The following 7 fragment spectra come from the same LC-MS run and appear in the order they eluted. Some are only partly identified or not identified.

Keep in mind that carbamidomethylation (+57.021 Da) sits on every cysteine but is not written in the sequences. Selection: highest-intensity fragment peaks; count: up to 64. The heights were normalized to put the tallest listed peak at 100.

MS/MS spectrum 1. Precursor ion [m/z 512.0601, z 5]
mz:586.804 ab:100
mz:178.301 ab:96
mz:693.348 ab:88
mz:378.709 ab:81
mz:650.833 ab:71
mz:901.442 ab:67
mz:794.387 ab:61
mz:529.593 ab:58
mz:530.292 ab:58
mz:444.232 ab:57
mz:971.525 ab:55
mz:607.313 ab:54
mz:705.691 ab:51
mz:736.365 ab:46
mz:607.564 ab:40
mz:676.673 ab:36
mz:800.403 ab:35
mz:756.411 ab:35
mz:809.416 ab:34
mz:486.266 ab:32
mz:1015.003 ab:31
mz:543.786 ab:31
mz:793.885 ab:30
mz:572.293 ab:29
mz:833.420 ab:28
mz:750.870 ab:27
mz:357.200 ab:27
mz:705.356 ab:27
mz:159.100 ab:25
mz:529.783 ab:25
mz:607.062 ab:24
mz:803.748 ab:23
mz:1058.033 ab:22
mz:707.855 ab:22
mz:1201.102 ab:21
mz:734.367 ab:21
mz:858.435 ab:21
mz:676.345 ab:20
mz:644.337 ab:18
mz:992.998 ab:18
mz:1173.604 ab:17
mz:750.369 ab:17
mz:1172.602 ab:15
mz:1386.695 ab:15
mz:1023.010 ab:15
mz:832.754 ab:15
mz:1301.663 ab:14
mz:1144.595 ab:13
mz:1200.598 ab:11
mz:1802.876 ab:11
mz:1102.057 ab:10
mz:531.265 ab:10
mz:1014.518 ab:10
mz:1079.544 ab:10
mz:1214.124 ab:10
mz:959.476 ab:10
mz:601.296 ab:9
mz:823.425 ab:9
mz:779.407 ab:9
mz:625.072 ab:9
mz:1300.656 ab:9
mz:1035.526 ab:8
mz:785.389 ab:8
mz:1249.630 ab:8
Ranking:
#1 DTPAKNAQKSNQNGKDSKPSSTPR: 99%
Source protein: Nucleophosmin (NPM1, P06748)
Location: 198-221
Peak labels:
mz:586.804 ab:100 [c11²⁺]
mz:178.301 ab:96 [none]
mz:693.348 ab:88 [z13²⁺]
mz:378.709 ab:81 [z7²⁺]
mz:650.833 ab:71 [c12²⁺]
mz:901.442 ab:67 [c17²⁺]
mz:794.387 ab:61 [none]
mz:529.593 ab:58 [z15³⁺]
mz:530.292 ab:58 [c5]
mz:444.232 ab:57 [z4]
mz:971.525 ab:55 [c9]
mz:607.313 ab:54 [none]
mz:705.691 ab:51 [c20³⁺ M+1]
mz:736.365 ab:46 [c14²⁺]
mz:607.564 ab:40 [none]
mz:676.673 ab:36 [z19³⁺]
mz:800.403 ab:35 [none]
mz:756.411 ab:35 [z7]
mz:809.416 ab:34 [none]
mz:486.266 ab:32 [c9²⁺]
mz:1015.003 ab:31 [none]
mz:543.786 ab:31 [z10²⁺]
mz:793.885 ab:30 [z15²⁺]
mz:572.293 ab:29 [z11²⁺]
mz:833.420 ab:28 [none]
mz:750.870 ab:27 [z14²⁺ M+1]
mz:357.200 ab:27 [z3]
mz:705.356 ab:27 [c20³⁺]
mz:159.100 ab:25 [z1]
mz:529.783 ab:25 [c10²⁺]
mz:607.062 ab:24 [none]
mz:803.748 ab:23 [none]
mz:1058.033 ab:22 [none]
mz:707.855 ab:22 [c13²⁺]
mz:1201.102 ab:21 [none]
mz:734.367 ab:21 [c21³⁺]
mz:858.435 ab:21 [none]
mz:676.345 ab:20 [c19³⁺]
mz:644.337 ab:18 [c6]
mz:992.998 ab:18 [none]
mz:1173.604 ab:17 [c11 M+1]
mz:750.369 ab:17 [z14²⁺]
mz:1172.602 ab:15 [c11]
mz:1386.695 ab:15 [z13+H]
mz:1023.010 ab:15 [none]
mz:832.754 ab:15 [none]
mz:1301.663 ab:14 [c12 M+1]
mz:1144.595 ab:13 [z11+H]
mz:1200.598 ab:11 [none]
mz:1802.876 ab:11 [none]
mz:1102.057 ab:10 [none]
mz:531.265 ab:10 [z5]
mz:1014.518 ab:10 [none]
mz:1079.544 ab:10 [none]
mz:1214.124 ab:10 [none]
mz:959.476 ab:10 [z9+H]
mz:601.296 ab:9 [c17³⁺]
mz:823.425 ab:9 [none]
mz:779.407 ab:9 [none]
mz:625.072 ab:9 [none]
mz:1300.656 ab:9 [c12]
mz:1035.526 ab:8 [none]
mz:785.389 ab:8 [none]
mz:1249.630 ab:8 [none]

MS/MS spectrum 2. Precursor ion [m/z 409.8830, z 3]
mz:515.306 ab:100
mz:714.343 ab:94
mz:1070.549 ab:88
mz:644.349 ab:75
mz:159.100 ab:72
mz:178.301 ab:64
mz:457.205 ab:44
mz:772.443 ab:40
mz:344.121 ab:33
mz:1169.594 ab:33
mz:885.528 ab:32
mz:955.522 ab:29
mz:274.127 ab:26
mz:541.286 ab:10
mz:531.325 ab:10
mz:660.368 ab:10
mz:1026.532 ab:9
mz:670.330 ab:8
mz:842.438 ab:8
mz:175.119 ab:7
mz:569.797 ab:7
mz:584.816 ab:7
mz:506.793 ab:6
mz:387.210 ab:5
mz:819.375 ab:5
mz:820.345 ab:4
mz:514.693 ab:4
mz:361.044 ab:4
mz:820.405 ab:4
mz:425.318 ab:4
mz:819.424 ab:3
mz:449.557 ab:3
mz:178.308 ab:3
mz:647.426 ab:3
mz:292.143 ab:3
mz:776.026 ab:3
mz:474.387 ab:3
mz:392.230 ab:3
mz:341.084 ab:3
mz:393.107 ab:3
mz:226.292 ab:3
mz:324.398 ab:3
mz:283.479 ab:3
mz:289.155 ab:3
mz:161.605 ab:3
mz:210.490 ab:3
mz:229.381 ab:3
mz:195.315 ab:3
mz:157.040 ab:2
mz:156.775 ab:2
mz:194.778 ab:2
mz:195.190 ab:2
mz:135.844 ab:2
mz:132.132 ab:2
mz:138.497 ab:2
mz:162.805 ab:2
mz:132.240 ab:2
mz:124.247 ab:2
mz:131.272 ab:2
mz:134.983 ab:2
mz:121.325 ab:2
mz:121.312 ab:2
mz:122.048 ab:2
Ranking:
#1 SQVAHSSKLDR: 55%
#2 none of these: 45%
Peak labels:
mz:515.306 ab:100 [z4]
mz:714.343 ab:94 [c7]
mz:1070.549 ab:88 [c10]
mz:644.349 ab:75 [none]
mz:159.100 ab:72 [z1]
mz:178.301 ab:64 [none]
mz:457.205 ab:44 [none]
mz:772.443 ab:40 [none]
mz:344.121 ab:33 [none]
mz:1169.594 ab:33 [none]
mz:885.528 ab:32 [none]
mz:955.522 ab:29 [c9]
mz:274.127 ab:26 [z2]
mz:541.286 ab:10 [none]
mz:531.325 ab:10 [y4]
mz:660.368 ab:10 [none]
mz:1026.532 ab:9 [none]
mz:670.330 ab:8 [none]
mz:842.438 ab:8 [c8]
mz:175.119 ab:7 [y1]
mz:569.797 ab:7 [none]
mz:584.816 ab:7 [none]
mz:506.793 ab:6 [none]
mz:387.210 ab:5 [z3]
mz:819.375 ab:5 [none]
mz:820.345 ab:4 [none]
mz:514.693 ab:4 [none]
mz:361.044 ab:4 [none]
mz:820.405 ab:4 [none]
mz:425.318 ab:4 [none]
mz:819.424 ab:3 [none]
mz:449.557 ab:3 [none]
mz:178.308 ab:3 [none]
mz:647.426 ab:3 [none]
mz:292.143 ab:3 [none]
mz:776.026 ab:3 [none]
mz:474.387 ab:3 [none]
mz:392.230 ab:3 [none]
mz:341.084 ab:3 [none]
mz:393.107 ab:3 [none]
mz:226.292 ab:3 [none]
mz:324.398 ab:3 [none]
mz:283.479 ab:3 [none]
mz:289.155 ab:3 [none]
mz:161.605 ab:3 [none]
mz:210.490 ab:3 [none]
mz:229.381 ab:3 [none]
mz:195.315 ab:3 [none]
mz:157.040 ab:2 [none]
mz:156.775 ab:2 [none]
mz:194.778 ab:2 [none]
mz:195.190 ab:2 [none]
mz:135.844 ab:2 [none]
mz:132.132 ab:2 [none]
mz:138.497 ab:2 [none]
mz:162.805 ab:2 [none]
mz:132.240 ab:2 [none]
mz:124.247 ab:2 [none]
mz:131.272 ab:2 [none]
mz:134.983 ab:2 [none]
mz:121.325 ab:2 [none]
mz:121.312 ab:2 [none]
mz:122.048 ab:2 [none]

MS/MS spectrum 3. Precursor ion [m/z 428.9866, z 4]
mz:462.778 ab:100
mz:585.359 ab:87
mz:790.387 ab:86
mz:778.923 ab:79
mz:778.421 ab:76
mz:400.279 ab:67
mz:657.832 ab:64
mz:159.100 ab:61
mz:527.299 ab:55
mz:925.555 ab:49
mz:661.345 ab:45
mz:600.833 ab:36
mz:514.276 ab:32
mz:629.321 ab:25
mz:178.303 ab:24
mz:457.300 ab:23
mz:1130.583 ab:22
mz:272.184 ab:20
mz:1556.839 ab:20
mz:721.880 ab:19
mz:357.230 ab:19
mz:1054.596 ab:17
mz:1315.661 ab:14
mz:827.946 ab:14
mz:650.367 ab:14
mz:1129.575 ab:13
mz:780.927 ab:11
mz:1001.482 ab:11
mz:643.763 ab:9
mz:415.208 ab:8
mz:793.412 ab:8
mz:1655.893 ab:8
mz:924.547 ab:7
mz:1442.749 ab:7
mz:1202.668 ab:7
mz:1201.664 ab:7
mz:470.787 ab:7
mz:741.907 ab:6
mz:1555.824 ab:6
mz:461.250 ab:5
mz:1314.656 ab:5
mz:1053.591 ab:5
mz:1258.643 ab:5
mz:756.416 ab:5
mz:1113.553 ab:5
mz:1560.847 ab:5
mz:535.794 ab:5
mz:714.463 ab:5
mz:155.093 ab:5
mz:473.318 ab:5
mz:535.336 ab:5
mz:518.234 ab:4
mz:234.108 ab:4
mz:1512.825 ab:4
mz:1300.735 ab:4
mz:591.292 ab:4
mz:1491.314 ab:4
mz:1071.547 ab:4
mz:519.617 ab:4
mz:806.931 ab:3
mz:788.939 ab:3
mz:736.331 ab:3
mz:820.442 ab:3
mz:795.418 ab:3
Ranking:
#1 HYPVFENPKQGKLR: 99%
Source protein: Double-stranded RNA-specific adenosine deaminase (ADAR, P55265)
Location: 988-1001
Peak labels:
mz:462.778 ab:100 [z8²⁺]
mz:585.359 ab:87 [z5]
mz:790.387 ab:86 [c6]
mz:778.923 ab:79 [c13²⁺ M+1]
mz:778.421 ab:76 [c13²⁺]
mz:400.279 ab:67 [z3]
mz:657.832 ab:64 [c11²⁺]
mz:159.100 ab:61 [z1]
mz:527.299 ab:55 [z9²⁺]
mz:925.555 ab:49 [z8+H]
mz:661.345 ab:45 [c5]
mz:600.833 ab:36 [z10²⁺]
mz:514.276 ab:32 [c4]
mz:629.321 ab:25 [c10²⁺]
mz:178.303 ab:24 [none]
mz:457.300 ab:23 [z4]
mz:1130.583 ab:22 [none]
mz:272.184 ab:20 [z2]
mz:1556.839 ab:20 [none]
mz:721.880 ab:19 [c12²⁺]
mz:357.230 ab:19 [z6²⁺]
mz:1054.596 ab:17 [z9+H]
mz:1315.661 ab:14 [none]
mz:827.946 ab:14 [none]
mz:650.367 ab:14 [z11²⁺]
mz:1129.575 ab:13 [c9]
mz:780.927 ab:11 [none]
mz:1001.482 ab:11 [c8]
mz:643.763 ab:9 [none]
mz:415.208 ab:8 [c3]
mz:793.412 ab:8 [none]
mz:1655.893 ab:8 [none]
mz:924.547 ab:7 [z8]
mz:1442.749 ab:7 [c12]
mz:1202.668 ab:7 [z10+H M+1]
mz:1201.664 ab:7 [z10+H]
mz:470.787 ab:7 [none]
mz:741.907 ab:6 [none]
mz:1555.824 ab:6 [c13]
mz:461.250 ab:5 [none]
mz:1314.656 ab:5 [c11]
mz:1053.591 ab:5 [z9]
mz:1258.643 ab:5 [none]
mz:756.416 ab:5 [none]
mz:1113.553 ab:5 [none]
mz:1560.847 ab:5 [z13+H]
mz:535.794 ab:5 [none]
mz:714.463 ab:5 [z6+H]
mz:155.093 ab:5 [c1]
mz:473.318 ab:5 [y4]
mz:535.336 ab:5 [none]
mz:518.234 ab:4 [none]
mz:234.108 ab:4 [none]
mz:1512.825 ab:4 [none]
mz:1300.735 ab:4 [z11+H]
mz:591.292 ab:4 [none]
mz:1491.314 ab:4 [none]
mz:1071.547 ab:4 [none]
mz:519.617 ab:4 [none]
mz:806.931 ab:3 [none]
mz:788.939 ab:3 [none]
mz:736.331 ab:3 [none]
mz:820.442 ab:3 [none]
mz:795.418 ab:3 [none]

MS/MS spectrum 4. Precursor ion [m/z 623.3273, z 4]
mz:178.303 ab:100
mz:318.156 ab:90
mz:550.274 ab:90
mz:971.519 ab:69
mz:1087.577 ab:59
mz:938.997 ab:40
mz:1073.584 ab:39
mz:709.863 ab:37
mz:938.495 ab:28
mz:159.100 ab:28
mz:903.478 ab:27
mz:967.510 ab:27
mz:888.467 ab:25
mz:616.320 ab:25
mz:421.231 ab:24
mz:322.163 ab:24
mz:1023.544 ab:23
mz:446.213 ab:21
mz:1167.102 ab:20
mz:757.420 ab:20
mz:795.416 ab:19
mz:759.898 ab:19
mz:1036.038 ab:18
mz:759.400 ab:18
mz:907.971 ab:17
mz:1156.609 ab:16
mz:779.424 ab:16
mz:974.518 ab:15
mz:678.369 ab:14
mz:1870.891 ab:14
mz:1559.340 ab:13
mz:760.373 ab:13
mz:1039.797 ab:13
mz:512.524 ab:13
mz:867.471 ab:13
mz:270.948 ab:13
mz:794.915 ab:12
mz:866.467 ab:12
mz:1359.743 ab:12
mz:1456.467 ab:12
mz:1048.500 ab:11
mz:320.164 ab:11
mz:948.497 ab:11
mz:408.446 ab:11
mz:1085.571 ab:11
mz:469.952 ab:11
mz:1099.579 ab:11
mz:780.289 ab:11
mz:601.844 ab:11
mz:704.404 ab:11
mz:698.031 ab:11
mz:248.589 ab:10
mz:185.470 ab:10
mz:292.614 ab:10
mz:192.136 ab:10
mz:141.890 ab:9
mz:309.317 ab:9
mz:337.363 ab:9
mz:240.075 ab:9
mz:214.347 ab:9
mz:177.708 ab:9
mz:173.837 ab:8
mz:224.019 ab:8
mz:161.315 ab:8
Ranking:
#1 YHQIGSGKCEIKVAQPKEVYR: 99%
Source protein: Heterogeneous nuclear ribonucleoprotein D-like (HNRNPDL, O14979)
Location: 295-315
Peak labels:
mz:178.303 ab:100 [none]
mz:318.156 ab:90 [c2]
mz:550.274 ab:90 [z4]
mz:971.519 ab:69 [c17²⁺]
mz:1087.577 ab:59 [z19²⁺]
mz:938.997 ab:40 [z16²⁺ M+1]
mz:1073.584 ab:39 [z9]
mz:709.863 ab:37 [c12²⁺]
mz:938.495 ab:28 [z16²⁺]
mz:159.100 ab:28 [z1]
mz:903.478 ab:27 [z7]
mz:967.510 ab:27 [none]
mz:888.467 ab:25 [c8]
mz:616.320 ab:25 [c5]
mz:421.231 ab:24 [z3]
mz:322.163 ab:24 [z2]
mz:1023.544 ab:23 [z18²⁺]
mz:446.213 ab:21 [c3]
mz:1167.102 ab:20 [c20²⁺]
mz:757.420 ab:20 [none]
mz:795.416 ab:19 [c14²⁺ M+1]
mz:759.898 ab:19 [c13²⁺ M+1]
mz:1036.038 ab:18 [c18²⁺]
mz:759.400 ab:18 [c13²⁺]
mz:907.971 ab:17 [none]
mz:1156.609 ab:16 [none]
mz:779.424 ab:16 [none]
mz:974.518 ab:15 [z8]
mz:678.369 ab:14 [z5]
mz:1870.891 ab:14 [none]
mz:1559.340 ab:13 [none]
mz:760.373 ab:13 [c7]
mz:1039.797 ab:13 [none]
mz:512.524 ab:13 [none]
mz:867.471 ab:13 [none]
mz:270.948 ab:13 [none]
mz:794.915 ab:12 [c14²⁺]
mz:866.467 ab:12 [z14²⁺]
mz:1359.743 ab:12 [none]
mz:1456.467 ab:12 [none]
mz:1048.500 ab:11 [c9]
mz:320.164 ab:11 [none]
mz:948.497 ab:11 [none]
mz:408.446 ab:11 [none]
mz:1085.571 ab:11 [c19²⁺]
mz:469.952 ab:11 [none]
mz:1099.579 ab:11 [none]
mz:780.289 ab:11 [none]
mz:601.844 ab:11 [none]
mz:704.404 ab:11 [none]
mz:698.031 ab:11 [none]
mz:248.589 ab:10 [none]
mz:185.470 ab:10 [none]
mz:292.614 ab:10 [none]
mz:192.136 ab:10 [none]
mz:141.890 ab:9 [none]
mz:309.317 ab:9 [none]
mz:337.363 ab:9 [none]
mz:240.075 ab:9 [none]
mz:214.347 ab:9 [none]
mz:177.708 ab:9 [none]
mz:173.837 ab:8 [none]
mz:224.019 ab:8 [none]
mz:161.315 ab:8 [none]

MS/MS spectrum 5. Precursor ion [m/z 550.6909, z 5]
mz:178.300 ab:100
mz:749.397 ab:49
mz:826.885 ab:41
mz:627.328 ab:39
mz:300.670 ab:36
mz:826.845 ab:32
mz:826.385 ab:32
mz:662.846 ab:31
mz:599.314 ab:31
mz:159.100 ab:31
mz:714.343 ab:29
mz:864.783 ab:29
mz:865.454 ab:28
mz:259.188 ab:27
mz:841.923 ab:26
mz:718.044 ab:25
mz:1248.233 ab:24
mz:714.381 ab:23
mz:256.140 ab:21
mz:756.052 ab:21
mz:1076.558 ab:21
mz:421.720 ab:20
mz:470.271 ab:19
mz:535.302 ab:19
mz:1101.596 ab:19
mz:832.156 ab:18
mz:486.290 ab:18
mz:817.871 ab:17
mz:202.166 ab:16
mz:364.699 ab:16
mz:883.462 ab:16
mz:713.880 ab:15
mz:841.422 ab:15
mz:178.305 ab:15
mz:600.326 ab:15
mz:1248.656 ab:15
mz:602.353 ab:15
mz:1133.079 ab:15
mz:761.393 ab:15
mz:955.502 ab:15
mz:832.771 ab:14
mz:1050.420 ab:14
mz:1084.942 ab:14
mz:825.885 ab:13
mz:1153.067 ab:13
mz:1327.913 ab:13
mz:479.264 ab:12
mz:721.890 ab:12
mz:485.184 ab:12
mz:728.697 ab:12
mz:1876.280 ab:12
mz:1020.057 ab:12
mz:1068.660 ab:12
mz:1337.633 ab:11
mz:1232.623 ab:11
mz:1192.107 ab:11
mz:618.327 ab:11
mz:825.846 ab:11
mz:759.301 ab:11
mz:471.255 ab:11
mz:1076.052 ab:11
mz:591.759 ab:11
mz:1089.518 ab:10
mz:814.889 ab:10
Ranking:
#1 THLTEDTPKVNADIEKVNQNQAKR: 99%
Source protein: Sterol-4-alpha-carboxylate 3-dehydrogenase, decarboxylating (NSDHL, Q15738)
Location: 16-39
Peak labels:
mz:178.300 ab:100 [none]
mz:749.397 ab:49 [z13²⁺]
mz:826.885 ab:41 [none]
mz:627.328 ab:39 [c11²⁺]
mz:300.670 ab:36 [z5²⁺]
mz:826.845 ab:32 [none]
mz:826.385 ab:32 [none]
mz:662.846 ab:31 [c12²⁺]
mz:599.314 ab:31 [c5]
mz:159.100 ab:31 [z1]
mz:714.343 ab:29 [c6]
mz:864.783 ab:29 [c23³⁺]
mz:865.454 ab:28 [none]
mz:259.188 ab:27 [none]
mz:841.923 ab:26 [c15²⁺ M+1]
mz:718.044 ab:25 [z19³⁺]
mz:1248.233 ab:24 [none]
mz:714.381 ab:23 [z12²⁺ M+1]
mz:256.140 ab:21 [c2]
mz:756.052 ab:21 [none]
mz:1076.558 ab:21 [z19²⁺]
mz:421.720 ab:20 [z7²⁺]
mz:470.271 ab:19 [c4]
mz:535.302 ab:19 [z9²⁺]
mz:1101.596 ab:19 [none]
mz:832.156 ab:18 [none]
mz:486.290 ab:18 [z4]
mz:817.871 ab:17 [none]
mz:202.166 ab:16 [none]
mz:364.699 ab:16 [z6²⁺]
mz:883.462 ab:16 [none]
mz:713.880 ab:15 [z12²⁺]
mz:841.422 ab:15 [c15²⁺]
mz:178.305 ab:15 [none]
mz:600.326 ab:15 [none]
mz:1248.656 ab:15 [none]
mz:602.353 ab:15 [none]
mz:1133.079 ab:15 [c20²⁺]
mz:761.393 ab:15 [none]
mz:955.502 ab:15 [none]
mz:832.771 ab:14 [none]
mz:1050.420 ab:14 [none]
mz:1084.942 ab:14 [none]
mz:825.885 ab:13 [none]
mz:1153.067 ab:13 [none]
mz:1327.913 ab:13 [none]
mz:479.264 ab:12 [none]
mz:721.890 ab:12 [none]
mz:485.184 ab:12 [none]
mz:728.697 ab:12 [none]
mz:1876.280 ab:12 [none]
mz:1020.057 ab:12 [none]
mz:1068.660 ab:12 [none]
mz:1337.633 ab:11 [none]
mz:1232.623 ab:11 [c22²⁺]
mz:1192.107 ab:11 [none]
mz:618.327 ab:11 [none]
mz:825.846 ab:11 [none]
mz:759.301 ab:11 [none]
mz:471.255 ab:11 [z8²⁺]
mz:1076.052 ab:11 [c19²⁺]
mz:591.759 ab:11 [none]
mz:1089.518 ab:10 [none]
mz:814.889 ab:10 [none]

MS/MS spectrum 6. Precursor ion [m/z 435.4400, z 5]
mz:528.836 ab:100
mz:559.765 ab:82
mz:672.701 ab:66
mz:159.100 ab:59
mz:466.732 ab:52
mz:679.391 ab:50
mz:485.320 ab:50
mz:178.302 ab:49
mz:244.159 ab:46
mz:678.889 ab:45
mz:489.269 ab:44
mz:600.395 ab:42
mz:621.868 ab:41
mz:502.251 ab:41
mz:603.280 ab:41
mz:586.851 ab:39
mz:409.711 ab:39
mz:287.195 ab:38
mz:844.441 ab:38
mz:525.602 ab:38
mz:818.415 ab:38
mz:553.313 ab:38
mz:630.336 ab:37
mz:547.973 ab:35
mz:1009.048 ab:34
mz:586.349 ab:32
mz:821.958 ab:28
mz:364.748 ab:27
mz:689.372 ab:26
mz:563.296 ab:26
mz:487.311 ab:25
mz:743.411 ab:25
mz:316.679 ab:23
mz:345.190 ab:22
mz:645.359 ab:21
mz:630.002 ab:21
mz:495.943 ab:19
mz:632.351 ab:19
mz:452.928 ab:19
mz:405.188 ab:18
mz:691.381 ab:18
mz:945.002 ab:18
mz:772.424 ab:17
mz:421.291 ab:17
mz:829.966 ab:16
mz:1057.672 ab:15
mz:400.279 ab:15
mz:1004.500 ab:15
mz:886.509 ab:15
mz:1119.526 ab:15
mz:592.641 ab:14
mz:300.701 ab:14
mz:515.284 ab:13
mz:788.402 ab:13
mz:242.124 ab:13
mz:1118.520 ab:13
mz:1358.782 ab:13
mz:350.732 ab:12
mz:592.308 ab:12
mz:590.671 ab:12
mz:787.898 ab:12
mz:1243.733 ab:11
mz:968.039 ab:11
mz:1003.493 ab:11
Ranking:
#1 SHYKVGENADSQIKLSIKR: 99%
Source protein: Histone H1.0 (H1-0, P07305)
Location: 56-74
Peak labels:
mz:528.836 ab:100 [z9²⁺]
mz:559.765 ab:82 [c10²⁺]
mz:672.701 ab:66 [c18³⁺]
mz:159.100 ab:59 [z1]
mz:466.732 ab:52 [c8²⁺]
mz:679.391 ab:50 [z12²⁺ M+1]
mz:485.320 ab:50 [z8²⁺]
mz:178.302 ab:49 [none]
mz:244.159 ab:46 [z4²⁺]
mz:678.889 ab:45 [z12²⁺]
mz:489.269 ab:44 [none]
mz:600.395 ab:42 [z5]
mz:621.868 ab:41 [z11²⁺]
mz:502.251 ab:41 [c9²⁺]
mz:603.280 ab:41 [c11²⁺]
mz:586.851 ab:39 [z10²⁺ M+1]
mz:409.711 ab:39 [c7²⁺]
mz:287.195 ab:38 [z2]
mz:844.441 ab:38 [c15²⁺]
mz:525.602 ab:38 [c14³⁺]
mz:818.415 ab:38 [c7]
mz:553.313 ab:38 [none]
mz:630.336 ab:37 [c17³⁺ M+1]
mz:547.973 ab:35 [z15³⁺]
mz:1009.048 ab:34 [none]
mz:586.349 ab:32 [z10²⁺]
mz:821.958 ab:28 [none]
mz:364.748 ab:27 [z6²⁺]
mz:689.372 ab:26 [c6]
mz:563.296 ab:26 [c15³⁺]
mz:487.311 ab:25 [z4]
mz:743.411 ab:25 [z13²⁺]
mz:316.679 ab:23 [c5²⁺]
mz:345.190 ab:22 [c6²⁺]
mz:645.359 ab:21 [none]
mz:630.002 ab:21 [c17³⁺]
mz:495.943 ab:19 [z13³⁺]
mz:632.351 ab:19 [c5]
mz:452.928 ab:19 [z12³⁺]
mz:405.188 ab:18 [c3]
mz:691.381 ab:18 [none]
mz:945.002 ab:18 [none]
mz:772.424 ab:17 [none]
mz:421.291 ab:17 [z7²⁺]
mz:829.966 ab:16 [none]
mz:1057.672 ab:15 [z9+H]
mz:400.279 ab:15 [z3]
mz:1004.500 ab:15 [none]
mz:886.509 ab:15 [none]
mz:1119.526 ab:15 [c10 M+1]
mz:592.641 ab:14 [c16³⁺ M+1]
mz:300.701 ab:14 [z5²⁺]
mz:515.284 ab:13 [none]
mz:788.402 ab:13 [c14²⁺ M+1]
mz:242.124 ab:13 [c2]
mz:1118.520 ab:13 [c10]
mz:1358.782 ab:13 [none]
mz:350.732 ab:12 [none]
mz:592.308 ab:12 [c16³⁺]
mz:590.671 ab:12 [z16³⁺]
mz:787.898 ab:12 [c14²⁺]
mz:1243.733 ab:11 [z11+H]
mz:968.039 ab:11 [none]
mz:1003.493 ab:11 [c9]

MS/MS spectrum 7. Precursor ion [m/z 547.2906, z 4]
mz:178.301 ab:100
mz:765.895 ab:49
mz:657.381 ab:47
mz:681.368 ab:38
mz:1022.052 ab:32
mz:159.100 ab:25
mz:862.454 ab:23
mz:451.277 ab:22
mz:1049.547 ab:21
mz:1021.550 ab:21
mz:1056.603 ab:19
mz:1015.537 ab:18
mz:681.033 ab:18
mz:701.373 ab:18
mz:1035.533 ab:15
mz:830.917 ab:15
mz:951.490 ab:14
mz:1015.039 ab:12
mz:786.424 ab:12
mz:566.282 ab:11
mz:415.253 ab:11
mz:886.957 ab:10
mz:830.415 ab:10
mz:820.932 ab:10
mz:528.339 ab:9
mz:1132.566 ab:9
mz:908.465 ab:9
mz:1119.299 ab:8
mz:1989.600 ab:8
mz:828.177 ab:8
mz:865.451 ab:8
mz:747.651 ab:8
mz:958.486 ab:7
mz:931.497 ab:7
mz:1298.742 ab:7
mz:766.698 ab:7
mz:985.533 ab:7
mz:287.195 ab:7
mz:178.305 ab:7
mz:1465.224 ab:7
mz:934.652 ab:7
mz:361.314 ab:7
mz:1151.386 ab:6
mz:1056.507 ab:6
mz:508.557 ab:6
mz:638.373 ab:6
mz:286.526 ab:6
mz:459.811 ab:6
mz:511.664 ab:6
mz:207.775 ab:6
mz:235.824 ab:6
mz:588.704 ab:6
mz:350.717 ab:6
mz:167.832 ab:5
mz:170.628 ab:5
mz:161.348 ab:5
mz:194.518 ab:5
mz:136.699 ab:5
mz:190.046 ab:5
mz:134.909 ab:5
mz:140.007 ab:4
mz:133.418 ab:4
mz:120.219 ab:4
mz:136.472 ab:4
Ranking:
#1 (ac)-SLLNKPKSEM(ox)TPEELQKR: 90%
Source protein: Small nuclear ribonucleoprotein Sm D2 (SNRPD2, P62316)
Location: 2-19
Peak labels:
mz:178.301 ab:100 [none]
mz:765.895 ab:49 [c13²⁺]
mz:657.381 ab:47 [z5]
mz:681.368 ab:38 [z17³⁺ M+1]
mz:1022.052 ab:32 [none]
mz:159.100 ab:25 [z1]
mz:862.454 ab:23 [none]
mz:451.277 ab:22 [none]
mz:1049.547 ab:21 [none]
mz:1021.550 ab:21 [none]
mz:1056.603 ab:19 [c9]
mz:1015.537 ab:18 [c17²⁺ M+1]
mz:681.033 ab:18 [z17³⁺]
mz:701.373 ab:18 [c12²⁺]
mz:1035.533 ab:15 [none]
mz:830.917 ab:15 [c14²⁺ M+1]
mz:951.490 ab:14 [none]
mz:1015.039 ab:12 [c17²⁺]
mz:786.424 ab:12 [z6]
mz:566.282 ab:11 [z9²⁺]
mz:415.253 ab:11 [z3]
mz:886.957 ab:10 [c15²⁺]
mz:830.415 ab:10 [c14²⁺]
mz:820.932 ab:10 [none]
mz:528.339 ab:9 [z4]
mz:1132.566 ab:9 [z9+H]
mz:908.465 ab:9 [none]
mz:1119.299 ab:8 [none]
mz:1989.600 ab:8 [none]
mz:828.177 ab:8 [none]
mz:865.451 ab:8 [none]
mz:747.651 ab:8 [none]
mz:958.486 ab:7 [none]
mz:931.497 ab:7 [none]
mz:1298.742 ab:7 [none]
mz:766.698 ab:7 [none]
mz:985.533 ab:7 [z8+H]
mz:287.195 ab:7 [z2]
mz:178.305 ab:7 [none]
mz:1465.224 ab:7 [none]
mz:934.652 ab:7 [none]
mz:361.314 ab:7 [none]
mz:1151.386 ab:6 [none]
mz:1056.507 ab:6 [none]
mz:508.557 ab:6 [none]
mz:638.373 ab:6 [none]
mz:286.526 ab:6 [none]
mz:459.811 ab:6 [none]
mz:511.664 ab:6 [none]
mz:207.775 ab:6 [none]
mz:235.824 ab:6 [none]
mz:588.704 ab:6 [none]
mz:350.717 ab:6 [none]
mz:167.832 ab:5 [none]
mz:170.628 ab:5 [none]
mz:161.348 ab:5 [none]
mz:194.518 ab:5 [none]
mz:136.699 ab:5 [none]
mz:190.046 ab:5 [none]
mz:134.909 ab:5 [none]
mz:140.007 ab:4 [none]
mz:133.418 ab:4 [none]
mz:120.219 ab:4 [none]
mz:136.472 ab:4 [none]

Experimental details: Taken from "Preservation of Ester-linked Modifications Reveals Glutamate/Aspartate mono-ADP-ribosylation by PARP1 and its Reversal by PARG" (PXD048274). This sample is of Homo sapiens origin. The study develops sample preparation that preserves labile ester-linked modifications to detect aspartate/glutamate mono-ADP-ribosylation by PARP1 and its removal by PARG. These runs are mono-ADP-ribose peptide enrichments (AbD43647 antibody) from H2O2-treated HPF1 knockout U2OS cells, prepared as whole cell lysate or nuclear soluble fraction and acquired with HCD- or ETD-based methods. Experimental condition: strain: U2OS; material: cells; genotype: HPF1 knockout; treatment: hydrogen peroxide; dose: 2 mM; time: 10 min; extract: whole cell lysate, mono-ADP-ribose peptide enrichment. For digestion, trypsin was used. Fragmentation: ETD; instrument: Orbitrap Fusion Lumos.